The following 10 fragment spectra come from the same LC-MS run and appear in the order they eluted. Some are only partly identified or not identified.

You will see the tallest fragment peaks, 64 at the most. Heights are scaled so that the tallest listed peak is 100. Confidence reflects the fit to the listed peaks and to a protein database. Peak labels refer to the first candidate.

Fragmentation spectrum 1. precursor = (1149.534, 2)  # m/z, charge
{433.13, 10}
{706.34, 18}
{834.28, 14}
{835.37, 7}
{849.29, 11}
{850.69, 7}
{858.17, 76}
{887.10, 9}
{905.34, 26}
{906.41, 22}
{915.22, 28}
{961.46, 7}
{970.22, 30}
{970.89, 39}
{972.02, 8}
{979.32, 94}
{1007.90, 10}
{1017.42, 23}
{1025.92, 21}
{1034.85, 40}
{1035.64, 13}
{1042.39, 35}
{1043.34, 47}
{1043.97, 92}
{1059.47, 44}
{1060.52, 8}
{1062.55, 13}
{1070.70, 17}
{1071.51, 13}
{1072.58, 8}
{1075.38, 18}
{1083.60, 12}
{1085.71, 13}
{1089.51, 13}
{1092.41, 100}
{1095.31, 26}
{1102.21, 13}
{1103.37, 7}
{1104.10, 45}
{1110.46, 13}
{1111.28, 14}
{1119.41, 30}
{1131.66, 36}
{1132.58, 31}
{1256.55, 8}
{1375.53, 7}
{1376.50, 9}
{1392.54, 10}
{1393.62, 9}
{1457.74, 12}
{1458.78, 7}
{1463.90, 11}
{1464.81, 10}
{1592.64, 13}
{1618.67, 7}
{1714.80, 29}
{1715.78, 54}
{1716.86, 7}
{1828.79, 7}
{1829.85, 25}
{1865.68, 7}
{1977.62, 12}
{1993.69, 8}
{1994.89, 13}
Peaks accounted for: 433.13 [y3] | 706.34 [y5] | 834.28 [y6] | 905.34 [y7] | 1042.39 [y8] | 1256.55 [b9] | 1592.64 [b12] | 1865.68 [b14] | 1994.89 [b15] | 1062.55 [b16²⁺] | 1375.53 [b10-H2O] | 1376.50 [b10-NH3] | 835.37 [y6 iso1]
Ranked matches:
  (tmt)-N(deam)PEQNPC(cam)SVHAQC(cam)IEER	20%
  (tmt)-NPEQN(deam)PC(cam)SVHAQC(cam)IEER	20%
  (tmt)-NPEQ(deam)NPC(cam)SVHAQC(cam)IEER	15%
  (tmt)-NPEQNPC(cam)SVHAQC(cam)IEER at M+1	5%
A deamidated peptide is hard to tell from a heavier isotope of the unmodified one.

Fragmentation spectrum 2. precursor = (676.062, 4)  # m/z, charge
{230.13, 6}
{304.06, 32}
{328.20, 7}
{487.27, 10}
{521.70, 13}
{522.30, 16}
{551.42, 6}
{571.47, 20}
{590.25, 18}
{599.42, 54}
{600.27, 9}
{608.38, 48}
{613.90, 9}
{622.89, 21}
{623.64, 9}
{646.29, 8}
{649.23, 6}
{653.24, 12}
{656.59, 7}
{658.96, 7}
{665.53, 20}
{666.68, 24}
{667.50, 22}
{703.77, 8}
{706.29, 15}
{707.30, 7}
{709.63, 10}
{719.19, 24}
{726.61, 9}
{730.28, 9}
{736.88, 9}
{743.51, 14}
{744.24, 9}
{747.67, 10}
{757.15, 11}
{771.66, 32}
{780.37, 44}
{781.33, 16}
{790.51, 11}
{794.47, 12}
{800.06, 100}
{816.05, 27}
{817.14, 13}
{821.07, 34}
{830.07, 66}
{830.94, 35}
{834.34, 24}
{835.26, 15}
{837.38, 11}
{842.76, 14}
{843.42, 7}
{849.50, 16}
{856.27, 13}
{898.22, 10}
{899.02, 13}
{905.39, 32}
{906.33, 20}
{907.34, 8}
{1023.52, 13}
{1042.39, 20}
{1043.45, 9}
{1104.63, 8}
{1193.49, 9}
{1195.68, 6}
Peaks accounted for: 304.06 [y2] | 706.29 [y5] | 834.34 [y6] | 905.39 [y7] | 1042.39 [y8] | 521.70 [y8²⁺] | 571.47 [y9²⁺] | 743.51 [y12²⁺] | 487.27 [b6²⁺] | 551.42 [b7²⁺] | 608.38 [b8²⁺] | 656.59 [b9²⁺] | 736.88 [b10²⁺] | 780.37 [b11²⁺] | 830.07 [b12²⁺] | 898.22 [b13²⁺] | 599.42 [b13³⁺] | 730.28 [b4-NH3] | 821.07 [b12-H2O²⁺] | 719.19 [b16³⁺ or a4] | 800.06 [y13²⁺ or b18³⁺] | 707.30 [y5 iso1] | 835.26 [y6 iso1] | 906.33 [y7 iso1] | 1043.45 [y8 iso1]
Ranked matches:
  (tmt)-SC(cam)RNPEQNPC(cam)SVHAQC(cam)IEER at M+1	99%
Modifications: a TMT 6/10/11-plex tag on the N-terminus, carbamidomethylation on C2, carbamidomethylation on C10 and carbamidomethylation on C16
Elemental formula: C104[13C]4H175N36[15N]O38S3
Backbone bonds with an ion: 11 of 19
Taxon: Mus musculus
Order not fixed by the main ion series: S1-E6, C16-E18, E19-R20

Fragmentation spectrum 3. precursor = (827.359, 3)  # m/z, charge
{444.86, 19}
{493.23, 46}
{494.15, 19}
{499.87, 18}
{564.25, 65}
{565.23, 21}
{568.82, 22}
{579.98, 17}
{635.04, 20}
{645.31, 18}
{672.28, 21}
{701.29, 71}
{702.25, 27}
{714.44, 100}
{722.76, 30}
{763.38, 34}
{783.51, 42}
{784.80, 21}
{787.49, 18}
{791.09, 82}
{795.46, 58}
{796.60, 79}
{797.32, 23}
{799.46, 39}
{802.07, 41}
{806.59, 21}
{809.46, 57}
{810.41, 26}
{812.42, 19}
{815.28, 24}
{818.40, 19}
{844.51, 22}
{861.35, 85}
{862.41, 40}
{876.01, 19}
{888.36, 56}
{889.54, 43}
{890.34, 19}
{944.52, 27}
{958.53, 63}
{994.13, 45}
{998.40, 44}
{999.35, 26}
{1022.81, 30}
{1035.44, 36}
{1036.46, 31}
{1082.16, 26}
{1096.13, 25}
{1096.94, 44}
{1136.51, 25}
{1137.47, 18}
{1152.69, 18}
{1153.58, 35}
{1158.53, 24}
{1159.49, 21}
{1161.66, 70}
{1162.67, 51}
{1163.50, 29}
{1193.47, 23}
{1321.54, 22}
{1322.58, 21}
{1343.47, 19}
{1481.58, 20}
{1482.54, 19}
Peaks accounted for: 493.23 [y5] | 564.25 [y6] | 701.29 [y7] | 861.35 [y8] | 998.40 [y9] | 499.87 [y9²⁺] | 1158.53 [y10] | 579.98 [y10²⁺] | 1343.47 [y12] | 672.28 [y12²⁺] | 722.76 [y13²⁺] | 796.60 [y14²⁺] | 1096.94 [y19²⁺] | 645.31 [b4] | 888.36 [b6] | 444.86 [b6²⁺] | 1035.44 [b7] | 1136.51 [b8] | 1193.47 [b9] | 1321.54 [b10] | 1481.58 [b11] | 958.53 [b14²⁺] | 994.13 [b15²⁺] | 1022.81 [b16²⁺] | 1096.13 [b17²⁺] | 787.49 [y14-H2O²⁺] | 494.15 [y5 iso1] | 565.23 [y6 iso1] | 702.25 [y7 iso1] | 862.41 [y8 iso1] | 999.35 [y9 iso1] | 1036.46 [b7 iso1] | 1137.47 [b8 iso1] | 1159.49 [y10 iso1] | 1322.58 [b10 iso1] | 1482.54 [b11 iso1]
Ranked matches:
  (tmt)-GPTC(cam)NEFTGQC(cam)HC(cam)HAGFGGR at M+1	99%
Modifications: a TMT 6/10/11-plex tag on the N-terminus, carbamidomethylation on C4, carbamidomethylation on C11 and carbamidomethylation on C13
Elemental formula: C99[13C]4H152N33[15N]O32S3
Backbone bonds with an ion: 14 of 19
Taxon: Mus musculus
Order not fixed by the main ion series: P2-C4, N5-E6, G18-R20

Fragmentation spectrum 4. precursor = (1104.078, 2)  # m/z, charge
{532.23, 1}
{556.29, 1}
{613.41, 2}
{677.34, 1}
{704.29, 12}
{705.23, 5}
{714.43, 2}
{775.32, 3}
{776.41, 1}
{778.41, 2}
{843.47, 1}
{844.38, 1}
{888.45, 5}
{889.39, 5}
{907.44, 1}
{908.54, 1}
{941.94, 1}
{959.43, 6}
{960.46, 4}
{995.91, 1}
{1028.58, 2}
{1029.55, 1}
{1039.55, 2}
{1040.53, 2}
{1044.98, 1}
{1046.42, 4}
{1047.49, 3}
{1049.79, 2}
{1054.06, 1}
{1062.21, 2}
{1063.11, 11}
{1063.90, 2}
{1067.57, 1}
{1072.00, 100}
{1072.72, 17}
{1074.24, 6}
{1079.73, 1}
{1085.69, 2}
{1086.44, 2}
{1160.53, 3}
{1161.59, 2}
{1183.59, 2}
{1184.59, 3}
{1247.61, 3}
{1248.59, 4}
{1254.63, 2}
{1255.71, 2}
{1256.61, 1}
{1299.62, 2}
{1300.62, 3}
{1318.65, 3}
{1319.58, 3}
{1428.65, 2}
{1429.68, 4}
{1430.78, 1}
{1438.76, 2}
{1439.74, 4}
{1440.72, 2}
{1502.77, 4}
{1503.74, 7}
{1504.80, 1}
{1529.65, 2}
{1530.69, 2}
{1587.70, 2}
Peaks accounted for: 677.34 [y4] | 778.41 [y5] | 907.44 [y6] | 1160.53 [y9] | 1247.61 [y10] | 1318.65 [y11] | 1502.77 [y13] | 704.29 [b5] | 775.32 [b6] | 888.45 [b7] | 959.43 [b8] | 1046.42 [b9] | 1299.62 [b12] | 1428.65 [b13] | 1300.62 [y11-H2O] | 1183.59 [b11-NH3] | 705.23 [b5 iso1] | 776.41 [b6 iso1] | 960.46 [b8 iso1] | 1047.49 [b9 iso1] | 1161.59 [y9 iso1]
Ranked matches:
  (tmt)-SSQGDALASGPVETGPM(ox)K(tmt) at M+1	70%
  (tmt)-SSQGDALASGPVETGP(ox)MK(tmt) at M+1	30%
The fragments leave the site open.
Taxon: Mus musculus

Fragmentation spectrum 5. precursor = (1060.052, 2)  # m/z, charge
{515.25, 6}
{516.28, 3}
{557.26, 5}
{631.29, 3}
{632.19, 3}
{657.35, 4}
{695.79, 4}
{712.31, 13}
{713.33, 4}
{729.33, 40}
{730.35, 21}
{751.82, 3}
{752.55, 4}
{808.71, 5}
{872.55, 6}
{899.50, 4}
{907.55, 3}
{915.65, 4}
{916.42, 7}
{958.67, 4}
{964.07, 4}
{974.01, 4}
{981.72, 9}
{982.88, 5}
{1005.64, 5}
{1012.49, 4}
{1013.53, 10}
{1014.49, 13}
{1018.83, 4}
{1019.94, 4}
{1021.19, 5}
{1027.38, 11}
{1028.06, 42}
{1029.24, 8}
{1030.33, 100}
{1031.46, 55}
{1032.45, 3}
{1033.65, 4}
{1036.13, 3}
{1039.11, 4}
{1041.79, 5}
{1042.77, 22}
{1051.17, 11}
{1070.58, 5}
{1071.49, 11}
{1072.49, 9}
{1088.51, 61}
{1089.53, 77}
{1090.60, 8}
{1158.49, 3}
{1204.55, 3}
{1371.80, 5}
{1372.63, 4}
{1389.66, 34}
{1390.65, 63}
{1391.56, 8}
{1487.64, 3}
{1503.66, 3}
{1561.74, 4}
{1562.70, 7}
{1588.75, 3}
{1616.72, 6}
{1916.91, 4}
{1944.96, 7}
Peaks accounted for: 729.33 [y6] | 1088.51 [y9] | 1389.66 [y12] | 1561.74 [y14] | 730.35 [b5] | 916.42 [b7] | 1390.65 [b11] | 1503.66 [b12] | 1616.72 [b13] | 1944.96 [b16] | 1070.58 [y9-H2O] | 1071.49 [y9-NH3] | 1371.80 [y12-H2O] | 1487.64 [y13-NH3] | 712.31 [b5-H2O] | 899.50 [b7-NH3] | 1013.53 [b8-H2O] | 1014.49 [b8-NH3] | 1588.75 [a13] | 1916.91 [a16] | 1051.17 [parent-H2O²⁺] | 1072.49 [y9-NH3 iso1] | 1391.56 [b11 iso1]
Ranked matches:
  (tmt)-GN(deam)RGDSVDQC(cam)ALIQSIR	65%
  (tmt)-GNRGDSVDQC(cam)ALIQ(deam)SIR	20%
  (tmt)-GNRGDSVDQC(cam)ALIQSIR at M+1	5%
A deamidated peptide is hard to tell from a heavier isotope of the unmodified one.
Taxon: Mus musculus

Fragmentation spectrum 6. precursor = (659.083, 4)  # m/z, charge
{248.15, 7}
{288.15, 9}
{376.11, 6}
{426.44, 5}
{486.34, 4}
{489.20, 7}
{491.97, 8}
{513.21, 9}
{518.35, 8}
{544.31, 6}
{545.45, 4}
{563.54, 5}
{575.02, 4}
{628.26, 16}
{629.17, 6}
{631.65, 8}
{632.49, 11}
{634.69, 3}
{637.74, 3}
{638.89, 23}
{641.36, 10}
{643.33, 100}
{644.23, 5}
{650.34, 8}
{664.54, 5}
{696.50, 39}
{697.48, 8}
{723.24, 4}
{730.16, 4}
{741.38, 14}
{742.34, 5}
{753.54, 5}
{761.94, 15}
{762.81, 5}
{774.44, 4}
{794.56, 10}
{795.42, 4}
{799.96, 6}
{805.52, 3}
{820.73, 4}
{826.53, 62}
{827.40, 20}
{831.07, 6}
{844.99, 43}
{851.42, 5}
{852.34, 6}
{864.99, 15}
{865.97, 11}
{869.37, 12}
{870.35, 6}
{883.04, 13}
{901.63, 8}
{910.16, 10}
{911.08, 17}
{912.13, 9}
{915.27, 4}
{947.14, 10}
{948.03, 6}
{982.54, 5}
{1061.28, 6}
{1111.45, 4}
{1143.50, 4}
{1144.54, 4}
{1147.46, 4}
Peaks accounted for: 376.11 [y3] | 513.21 [y4] | 628.26 [y5] | 741.38 [y6] | 869.37 [y7] | 982.54 [y8] | 1111.45 [y9] | 799.96 [y13²⁺] | 696.50 [b8²⁺] | 761.94 [b9²⁺] | 826.53 [b10²⁺] | 883.04 [b11²⁺] | 947.14 [b12²⁺] | 723.24 [y6-H2O] | 851.42 [y7-H2O] | 852.34 [y7-NH3] | 629.17 [y5 iso1] | 742.34 [y6 iso1] | 870.35 [y7 iso1]
Ranked matches:
  (tmt)-K(tmt)M(ox)EGDLNEMEIQLN(deam)HSNR	98%
Modifications: a TMT 6/10/11-plex tag on the N-terminus, a TMT 6/10/11-plex tag on K1, oxidation on M2 and deamidation on N14
Elemental formula: C103[13C]8H183N29[15N]2O38S2
Backbone bonds with an ion: 9 of 17
Order not fixed by the main ion series: K1-D5, L6-E8, S16-R18

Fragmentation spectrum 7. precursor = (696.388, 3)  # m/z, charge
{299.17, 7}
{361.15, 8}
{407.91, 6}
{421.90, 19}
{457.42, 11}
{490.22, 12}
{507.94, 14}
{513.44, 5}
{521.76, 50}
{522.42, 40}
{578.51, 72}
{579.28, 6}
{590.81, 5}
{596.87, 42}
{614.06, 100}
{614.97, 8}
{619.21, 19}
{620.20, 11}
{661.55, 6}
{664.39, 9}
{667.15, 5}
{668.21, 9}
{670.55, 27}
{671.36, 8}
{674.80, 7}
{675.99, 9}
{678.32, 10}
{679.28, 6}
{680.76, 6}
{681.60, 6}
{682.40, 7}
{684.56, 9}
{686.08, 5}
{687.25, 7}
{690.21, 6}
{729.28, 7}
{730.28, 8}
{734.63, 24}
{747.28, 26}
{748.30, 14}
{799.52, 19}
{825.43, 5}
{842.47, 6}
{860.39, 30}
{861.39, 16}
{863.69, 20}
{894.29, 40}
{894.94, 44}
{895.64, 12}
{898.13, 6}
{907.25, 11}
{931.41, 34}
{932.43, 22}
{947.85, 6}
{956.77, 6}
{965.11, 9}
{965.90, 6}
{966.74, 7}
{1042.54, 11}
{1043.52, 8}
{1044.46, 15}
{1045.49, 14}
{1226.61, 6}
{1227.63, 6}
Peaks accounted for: 361.15 [y3] | 490.22 [y4] | 619.21 [y5] | 747.28 [y6] | 860.39 [y7] | 931.41 [y8] | 1044.46 [y9] | 687.25 [y12²⁺] | 421.90 [b6²⁺] | 1042.54 [b8] | 521.76 [b8²⁺] | 578.51 [b9²⁺] | 1226.61 [b10] | 614.06 [b10²⁺] | 670.55 [b11²⁺] | 734.63 [b12²⁺] | 863.69 [b14²⁺] | 907.25 [b15²⁺] | 729.28 [y6-H2O] | 730.28 [y6-NH3] | 825.43 [b6-NH3] | 457.42 [b7²⁺ or y8-H2O²⁺] | 678.32 [y12-NH3²⁺ or y12-H2O²⁺] | 748.30 [y6 iso1] | 861.39 [y7 iso1] | 932.43 [y8 iso1] | 1043.52 [b8 iso1]
Ranked matches:
  (tmt)-RLSGAQAELALQEESVR at M+1	99%
Modifications: a TMT 6/10/11-plex tag on the N-terminus
Elemental formula: C85[13C]4H153N26[15N]O30
Backbone bonds with an ion: 10 of 16
Taxon: Mus musculus
Order not fixed by the main ion series: R1-A5, A7-E8, V16-R17

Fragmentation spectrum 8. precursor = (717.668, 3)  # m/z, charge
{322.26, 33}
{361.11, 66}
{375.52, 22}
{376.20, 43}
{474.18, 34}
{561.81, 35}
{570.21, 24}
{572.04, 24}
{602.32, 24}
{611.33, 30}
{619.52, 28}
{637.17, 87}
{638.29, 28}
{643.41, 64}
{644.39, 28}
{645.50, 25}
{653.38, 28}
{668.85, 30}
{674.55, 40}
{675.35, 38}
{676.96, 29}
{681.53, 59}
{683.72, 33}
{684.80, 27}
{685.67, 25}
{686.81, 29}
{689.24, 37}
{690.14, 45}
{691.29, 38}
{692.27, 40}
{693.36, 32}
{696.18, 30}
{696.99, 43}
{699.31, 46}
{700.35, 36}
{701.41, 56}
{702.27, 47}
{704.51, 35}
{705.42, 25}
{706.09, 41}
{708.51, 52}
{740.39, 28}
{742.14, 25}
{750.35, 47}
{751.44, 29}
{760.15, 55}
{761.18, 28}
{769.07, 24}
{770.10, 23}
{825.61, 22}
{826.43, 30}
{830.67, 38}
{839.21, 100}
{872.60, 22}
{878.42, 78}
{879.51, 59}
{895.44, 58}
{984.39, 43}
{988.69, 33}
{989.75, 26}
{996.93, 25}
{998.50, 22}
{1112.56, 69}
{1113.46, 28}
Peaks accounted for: 474.18 [y4] | 611.33 [y5] | 740.39 [y6] | 984.39 [y8] | 1112.56 [y9] | 830.67 [y13²⁺] | 750.35 [b4] | 878.42 [b5] | 706.09 [b9²⁺] | 988.69 [b14²⁺] | 361.11 [y3 or b1] | 637.17 [b3 or y10²⁺] | 895.44 [y14²⁺ or b12²⁺] | 751.44 [b4 iso1] | 1113.46 [y9 iso1]
Ranked matches:
  (tmt)-MEFLQC(cam)QDEEHIGER at M+1	99%
Modifications: a TMT 6/10/11-plex tag on the N-terminus and carbamidomethylation on C6
Elemental formula: C87[13C]4H141N24[15N]O31S2
Backbone bonds with an ion: 9 of 14
Taxon: Mus musculus
Order not fixed by the main ion series: M1-E2, F3-L4, D8-E9, I12-E14

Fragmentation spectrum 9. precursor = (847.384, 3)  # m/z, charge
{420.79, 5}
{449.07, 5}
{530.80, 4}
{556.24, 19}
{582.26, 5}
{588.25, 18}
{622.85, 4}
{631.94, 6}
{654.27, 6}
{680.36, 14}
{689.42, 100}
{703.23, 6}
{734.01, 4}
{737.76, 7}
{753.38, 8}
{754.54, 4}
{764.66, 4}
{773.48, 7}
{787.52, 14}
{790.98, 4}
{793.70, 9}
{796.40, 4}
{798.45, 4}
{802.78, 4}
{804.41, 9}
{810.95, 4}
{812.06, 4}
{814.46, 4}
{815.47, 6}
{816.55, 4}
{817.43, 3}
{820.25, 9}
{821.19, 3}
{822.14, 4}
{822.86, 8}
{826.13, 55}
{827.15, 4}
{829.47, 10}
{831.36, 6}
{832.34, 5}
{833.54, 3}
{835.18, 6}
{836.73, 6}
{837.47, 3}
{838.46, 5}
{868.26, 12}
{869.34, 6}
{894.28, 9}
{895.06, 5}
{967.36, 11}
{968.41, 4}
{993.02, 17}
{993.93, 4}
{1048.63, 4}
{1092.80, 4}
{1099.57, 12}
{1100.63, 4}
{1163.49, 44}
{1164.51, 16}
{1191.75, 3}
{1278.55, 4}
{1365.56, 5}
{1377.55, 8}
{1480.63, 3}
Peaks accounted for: 654.27 [y4] | 753.38 [y5] | 868.26 [y6] | 967.36 [y7] | 1163.49 [y9] | 582.26 [y9²⁺] | 1278.55 [y10] | 1365.56 [y11] | 1480.63 [y12] | 993.02 [y16²⁺] | 556.24 [b3] | 703.23 [b4] | 420.79 [b5²⁺] | 530.80 [b7²⁺] | 588.25 [b8²⁺] | 631.94 [b9²⁺] | 1377.55 [b10] | 689.42 [b10²⁺] | 737.76 [b11²⁺] | 787.52 [b12²⁺] | 894.28 [b14²⁺] | 680.36 [b10-H2O²⁺] | 754.54 [y5 iso1] | 869.34 [y6 iso1] | 968.41 [y7 iso1] | 1164.51 [y9 iso1]
Ranked matches:
  (tmt)-NPDFHGYDSDPVVDVW(diox)NM(ox)R	85%
Modifications: a TMT 6/10/11-plex tag on the N-terminus, dioxidation on W16 and oxidation on M18
Elemental formula: C108[13C]4H159N28[15N]O37S
Backbone bonds with an ion: 12 of 18
Taxon: Mus musculus
Order not fixed by the main ion series: N1-D3, G6-Y7, W16-R19

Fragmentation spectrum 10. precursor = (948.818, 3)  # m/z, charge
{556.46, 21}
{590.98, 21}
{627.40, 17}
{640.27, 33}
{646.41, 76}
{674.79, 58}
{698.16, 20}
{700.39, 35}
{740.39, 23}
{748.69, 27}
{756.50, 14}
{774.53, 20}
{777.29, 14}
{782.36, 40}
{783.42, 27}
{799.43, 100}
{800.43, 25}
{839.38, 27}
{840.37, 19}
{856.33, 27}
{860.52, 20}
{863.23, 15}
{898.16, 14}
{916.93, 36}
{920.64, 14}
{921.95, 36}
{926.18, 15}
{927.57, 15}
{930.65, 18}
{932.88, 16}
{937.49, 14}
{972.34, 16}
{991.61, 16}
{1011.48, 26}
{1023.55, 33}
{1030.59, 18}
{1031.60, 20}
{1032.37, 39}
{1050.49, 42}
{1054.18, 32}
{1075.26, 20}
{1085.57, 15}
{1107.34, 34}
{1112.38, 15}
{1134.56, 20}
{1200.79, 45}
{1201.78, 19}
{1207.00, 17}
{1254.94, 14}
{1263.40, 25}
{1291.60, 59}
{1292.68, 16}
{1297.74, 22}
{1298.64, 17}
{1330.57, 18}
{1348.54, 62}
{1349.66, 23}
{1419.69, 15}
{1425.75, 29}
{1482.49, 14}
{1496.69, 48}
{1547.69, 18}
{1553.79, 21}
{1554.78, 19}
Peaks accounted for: 782.36 [y8] | 839.38 [y9] | 1050.49 [y11] | 1107.34 [y12] | 1291.60 [y14] | 646.41 [y14²⁺] | 1348.54 [y15] | 674.79 [y15²⁺] | 1419.69 [y16] | 1547.69 [y18] | 774.53 [y18²⁺] | 1023.55 [y24²⁺] | 700.39 [b5] | 799.43 [b6] | 856.33 [b7] | 1297.74 [b12] | 1425.75 [b14] | 1496.69 [b15] | 1553.79 [b16] | 777.29 [b16²⁺] | 898.16 [b19²⁺] | 1032.37 [b22²⁺] | 1330.57 [y15-H2O] | 860.52 [b18-H2O²⁺] | 937.49 [b20-H2O²⁺ or y22-H2O²⁺] | 800.43 [b6 iso1] | 840.37 [y9 iso1] | 1292.68 [y14 iso1] | 1298.64 [b12 iso1] | 1349.66 [y15 iso1] | 1554.78 [b16 iso1]
Ranked matches:
  (tmt)-GENGIVGPTGSVGAAGPSGPNGPP(ox)GPVGSR	35%

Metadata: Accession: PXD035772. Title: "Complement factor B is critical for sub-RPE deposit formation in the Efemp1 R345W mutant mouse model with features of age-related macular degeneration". The sample comes from Mus musculus. The digesting enzyme was trypsin. The fragmentation method was CID, and the measurements were made on Orbitrap Fusion Lumos. Fragment masses are of low resolution, good to about 0.5 m/z.